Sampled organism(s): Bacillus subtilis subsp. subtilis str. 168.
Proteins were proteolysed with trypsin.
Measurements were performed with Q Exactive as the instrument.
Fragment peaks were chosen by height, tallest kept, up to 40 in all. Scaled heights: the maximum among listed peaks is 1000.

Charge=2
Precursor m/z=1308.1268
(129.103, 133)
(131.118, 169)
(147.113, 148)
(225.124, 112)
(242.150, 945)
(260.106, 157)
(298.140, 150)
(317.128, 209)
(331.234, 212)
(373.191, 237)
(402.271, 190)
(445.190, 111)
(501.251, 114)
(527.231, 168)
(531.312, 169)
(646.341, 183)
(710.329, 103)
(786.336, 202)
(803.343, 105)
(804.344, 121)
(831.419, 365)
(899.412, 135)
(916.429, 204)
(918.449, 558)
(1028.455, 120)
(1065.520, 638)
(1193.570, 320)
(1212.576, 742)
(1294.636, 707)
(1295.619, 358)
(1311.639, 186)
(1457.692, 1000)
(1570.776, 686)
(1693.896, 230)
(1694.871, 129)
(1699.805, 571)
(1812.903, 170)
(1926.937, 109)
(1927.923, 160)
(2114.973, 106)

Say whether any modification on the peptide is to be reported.
No modification to report.

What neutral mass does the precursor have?
A neutral mass of 2614.239 Da follows from (m/z − 1.00728) × 2.

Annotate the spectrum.
y1-H2O 129.103; y1 147.113; b2-NH3 225.124; b2 242.150; int QM 260.106; int MQG 317.128; y3 331.234; b3 373.191; y4 402.271; b4 501.251; y5 531.312; y6 646.341; b7-NH3 786.336; b7 803.343; y8 831.419; b8-NH3 899.412; b8 916.429; y9 918.449; b9-NH3 1028.455; y10 1065.520; y11 1193.570; y12 1294.636; y13 1457.692; y14 1570.776; y15 1699.805; y16 1812.903; y17 1926.937

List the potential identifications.
LQMQGMNLELYTQFSGQDEAALK
Reliability: 0.99
Runners-up: none in contention

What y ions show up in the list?
y1, y3, y4, y5, y6, y8, y9, y10, y11, y12, y13, y14, y15, y16 and y17.

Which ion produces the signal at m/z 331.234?
The ion y3 gives the peak at m/z 331.234; it corresponds to the last 3 residues (ALK), charge 1+.

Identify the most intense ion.
That's y13 at m/z 1457.692, in other words the last 13 residues (YTQFSGQDEAALK), charge 1+.

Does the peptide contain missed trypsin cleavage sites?
It has none.